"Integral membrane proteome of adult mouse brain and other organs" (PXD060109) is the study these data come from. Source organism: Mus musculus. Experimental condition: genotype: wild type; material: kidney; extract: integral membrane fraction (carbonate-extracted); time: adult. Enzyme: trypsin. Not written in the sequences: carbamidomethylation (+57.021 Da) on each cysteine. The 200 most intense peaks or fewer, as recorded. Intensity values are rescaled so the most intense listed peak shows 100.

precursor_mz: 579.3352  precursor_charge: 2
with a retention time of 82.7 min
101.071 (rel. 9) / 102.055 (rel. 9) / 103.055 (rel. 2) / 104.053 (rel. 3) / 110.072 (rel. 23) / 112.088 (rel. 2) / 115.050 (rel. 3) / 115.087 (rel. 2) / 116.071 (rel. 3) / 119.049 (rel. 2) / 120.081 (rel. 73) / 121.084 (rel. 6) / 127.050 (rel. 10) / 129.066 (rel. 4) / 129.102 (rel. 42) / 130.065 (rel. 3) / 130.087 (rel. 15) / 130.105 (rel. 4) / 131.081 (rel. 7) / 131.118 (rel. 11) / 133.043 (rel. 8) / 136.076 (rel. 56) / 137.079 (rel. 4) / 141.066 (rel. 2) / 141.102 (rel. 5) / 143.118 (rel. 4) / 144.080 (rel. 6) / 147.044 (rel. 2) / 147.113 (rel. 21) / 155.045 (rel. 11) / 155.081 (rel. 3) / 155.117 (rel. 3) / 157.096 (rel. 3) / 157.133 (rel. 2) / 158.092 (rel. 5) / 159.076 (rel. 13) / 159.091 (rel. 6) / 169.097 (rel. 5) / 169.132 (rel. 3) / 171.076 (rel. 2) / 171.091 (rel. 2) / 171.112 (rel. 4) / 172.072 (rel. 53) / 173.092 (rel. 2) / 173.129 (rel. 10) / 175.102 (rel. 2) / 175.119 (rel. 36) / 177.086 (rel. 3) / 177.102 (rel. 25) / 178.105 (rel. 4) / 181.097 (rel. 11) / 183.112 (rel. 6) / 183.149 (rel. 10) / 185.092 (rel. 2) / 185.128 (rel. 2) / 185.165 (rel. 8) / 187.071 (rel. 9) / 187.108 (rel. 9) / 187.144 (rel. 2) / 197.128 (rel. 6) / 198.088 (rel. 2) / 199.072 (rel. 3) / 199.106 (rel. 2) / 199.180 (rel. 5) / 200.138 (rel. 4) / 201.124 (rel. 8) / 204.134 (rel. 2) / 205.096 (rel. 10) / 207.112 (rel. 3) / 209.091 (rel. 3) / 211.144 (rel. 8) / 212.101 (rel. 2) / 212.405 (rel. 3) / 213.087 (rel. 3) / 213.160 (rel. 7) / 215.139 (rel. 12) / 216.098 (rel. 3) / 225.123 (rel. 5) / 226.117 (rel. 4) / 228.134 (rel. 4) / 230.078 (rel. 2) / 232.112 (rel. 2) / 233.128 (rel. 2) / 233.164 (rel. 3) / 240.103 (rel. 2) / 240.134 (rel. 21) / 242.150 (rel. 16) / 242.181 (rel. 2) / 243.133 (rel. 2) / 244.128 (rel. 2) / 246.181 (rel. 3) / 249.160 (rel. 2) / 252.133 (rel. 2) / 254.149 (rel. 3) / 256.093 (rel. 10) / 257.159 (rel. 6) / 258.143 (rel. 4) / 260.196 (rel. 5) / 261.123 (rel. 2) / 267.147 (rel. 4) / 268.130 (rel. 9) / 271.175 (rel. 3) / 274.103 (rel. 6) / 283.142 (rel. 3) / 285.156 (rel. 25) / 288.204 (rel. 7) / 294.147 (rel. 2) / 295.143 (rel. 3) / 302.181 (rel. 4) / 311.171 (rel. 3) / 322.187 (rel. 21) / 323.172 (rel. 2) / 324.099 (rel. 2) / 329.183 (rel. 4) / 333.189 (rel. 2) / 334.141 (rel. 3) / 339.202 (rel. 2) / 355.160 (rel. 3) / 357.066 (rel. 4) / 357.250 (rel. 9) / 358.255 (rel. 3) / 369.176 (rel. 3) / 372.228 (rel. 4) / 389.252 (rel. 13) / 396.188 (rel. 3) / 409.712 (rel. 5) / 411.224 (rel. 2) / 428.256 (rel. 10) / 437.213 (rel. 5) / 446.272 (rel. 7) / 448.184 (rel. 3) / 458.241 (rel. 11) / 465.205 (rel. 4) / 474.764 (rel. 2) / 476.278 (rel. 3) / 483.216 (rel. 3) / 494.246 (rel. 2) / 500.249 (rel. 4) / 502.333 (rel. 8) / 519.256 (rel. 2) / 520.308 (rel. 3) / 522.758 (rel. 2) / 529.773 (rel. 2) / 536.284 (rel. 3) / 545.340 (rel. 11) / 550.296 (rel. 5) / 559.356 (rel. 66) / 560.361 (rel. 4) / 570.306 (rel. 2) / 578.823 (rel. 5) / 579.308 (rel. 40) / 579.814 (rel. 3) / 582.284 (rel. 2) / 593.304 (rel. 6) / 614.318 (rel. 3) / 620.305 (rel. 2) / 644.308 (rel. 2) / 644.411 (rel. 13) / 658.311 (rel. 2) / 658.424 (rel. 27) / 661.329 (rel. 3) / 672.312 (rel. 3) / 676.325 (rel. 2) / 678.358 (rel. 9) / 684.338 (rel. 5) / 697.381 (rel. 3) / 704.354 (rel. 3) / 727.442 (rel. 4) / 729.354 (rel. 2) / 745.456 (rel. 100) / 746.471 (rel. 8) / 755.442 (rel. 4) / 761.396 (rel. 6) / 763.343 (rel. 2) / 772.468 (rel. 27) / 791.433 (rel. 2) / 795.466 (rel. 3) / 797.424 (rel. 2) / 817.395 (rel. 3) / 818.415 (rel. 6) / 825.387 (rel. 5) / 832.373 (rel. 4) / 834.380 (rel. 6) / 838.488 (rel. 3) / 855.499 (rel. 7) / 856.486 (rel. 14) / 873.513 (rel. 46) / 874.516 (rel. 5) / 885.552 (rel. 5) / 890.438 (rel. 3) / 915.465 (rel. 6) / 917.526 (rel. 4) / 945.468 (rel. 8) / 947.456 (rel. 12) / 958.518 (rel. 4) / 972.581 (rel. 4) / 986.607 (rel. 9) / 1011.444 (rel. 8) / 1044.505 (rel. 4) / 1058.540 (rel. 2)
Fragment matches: 745.46 -> y7 | 559.36 -> y5 | 172.07 -> b2 | 873.51 -> y8 | 175.12 -> y1 | 658.42 -> y6 | 285.16 -> b3 | 856.49 -> y8-NH3 | 389.25 -> y3 | 155.05 -> b2-NH3 | 428.26 -> y8-H2O^2+ | 268.13 -> b3-NH3 | 101.07 -> Imm-Q | 986.61 -> y9 | 502.33 -> y4 | 288.20 -> y2 | 855.50 -> y8-H2O | 257.16 -> a3 | 158.09 -> y1-NH3 | 874.52 -> y8 isotope | 226.12 -> int SVG-H2O | 727.44 -> y7-H2O | 329.18 -> int LQS | 560.36 -> y5 isotope | 500.25 -> b5 | 372.23 -> y3-NH3 | 267.15 -> b3-H2O | 271.18 -> y2-NH3 | 483.22 -> b5-NH3 | 311.17 -> int LQS-H2O | 396.19 -> b4-NH3 | 112.09 -> Imm-R-NH3 | 582.28 -> b6-NH3 | 244.13 -> int SVG
Peptide candidates:
  GNLQSVGLTLR - secure
Modifications: none
Chemical formula: C49H88N16O16
Intensity explained: 33%
Bonds covered: 9 of 10
From protein: PDZ domain-containing protein 8 (Pdzd8, B9EJ80)
Species: Mus musculus
Precursor neutral mass: 1156.656 Da
Another precursor seems to contribute: FGEM[+15.9949]QLDFR, charge 2, m/z 579.77; its peaks: 205.10 -> b2 | 322.19 -> y2 | 334.14 -> b3 | 437.21 -> y3 | 550.30 -> y4 | 678.36 -> y5 | 825.39 -> y6